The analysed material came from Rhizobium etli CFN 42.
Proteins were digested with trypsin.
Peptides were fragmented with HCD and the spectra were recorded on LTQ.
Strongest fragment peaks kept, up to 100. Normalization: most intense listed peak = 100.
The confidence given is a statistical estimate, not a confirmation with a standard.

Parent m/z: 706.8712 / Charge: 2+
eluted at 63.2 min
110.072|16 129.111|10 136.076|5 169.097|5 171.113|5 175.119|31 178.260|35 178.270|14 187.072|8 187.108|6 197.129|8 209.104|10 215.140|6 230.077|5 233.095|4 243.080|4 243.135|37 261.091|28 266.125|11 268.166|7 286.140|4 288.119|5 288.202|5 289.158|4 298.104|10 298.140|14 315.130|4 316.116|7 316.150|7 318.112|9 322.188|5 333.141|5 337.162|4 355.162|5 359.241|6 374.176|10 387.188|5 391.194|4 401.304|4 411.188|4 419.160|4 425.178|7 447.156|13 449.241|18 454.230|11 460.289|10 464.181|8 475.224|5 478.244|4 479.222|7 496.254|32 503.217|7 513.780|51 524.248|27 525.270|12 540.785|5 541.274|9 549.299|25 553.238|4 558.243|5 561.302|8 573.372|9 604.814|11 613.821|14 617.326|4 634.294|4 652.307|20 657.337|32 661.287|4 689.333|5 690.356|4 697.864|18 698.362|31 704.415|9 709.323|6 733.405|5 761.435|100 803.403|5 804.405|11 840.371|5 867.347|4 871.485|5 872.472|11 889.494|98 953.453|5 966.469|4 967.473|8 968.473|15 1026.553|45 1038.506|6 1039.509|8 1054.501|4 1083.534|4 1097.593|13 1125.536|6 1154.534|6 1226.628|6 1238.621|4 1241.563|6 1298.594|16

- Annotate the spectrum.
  {"175.119": "y1 +R", "288.202": "y2 +I", "359.241": "y3 +A", "460.289": "y4 +T", "573.372": "y5 +L", "704.415": "y6 +M", "761.435": "y7 +G", "889.494": "y8 +Q", "1026.553": "y9 +H", "513.780": "y9++", "1097.593": "y10 +A", "549.299": "y10++", "1226.628": "y11 +E", "613.821": "y11++", "657.337": "y12++ +S", "187.108": "b2 +VS", "316.150": "b3 +E", "387.188": "b4 +A", "524.248": "b5 +H", "652.307": "b6 +Q", "709.323": "b7 +G", "840.371": "b8 +M", "953.453": "b9 +L", "1054.501": "b10 +T", "1125.536": "b11 +A", "1238.621": "b12 +I", "871.485": "y8-H2O", "872.472": "y8-NH3", "540.785": "y10-NH3++", "604.814": "y11-H2O++", "169.097": "b2-H2O", "298.140": "b3-H2O", "634.294": "b6-H2O", "496.254": "a5", "697.864": "prec-H2O++", "698.362": "prec-NH3++", "197.129": "int LT-H2O", "209.104": "int AH", "215.140": "int LT", "266.125": "int HQ", "288.119": "int SEA", "337.162": "int AHQ", "425.178": "int SEAH", "110.072": "immonium H"}

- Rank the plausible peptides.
  VSEAHQGMLTAIR
Reliability: 0.99

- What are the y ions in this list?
  y1, y2, y3, y4, y5, y6, y7, y8, y9, y10, y11 and y12.

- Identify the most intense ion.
  m/z 761.435 represents y7, namely the last 7 residues (GMLTAIR), charge 1+.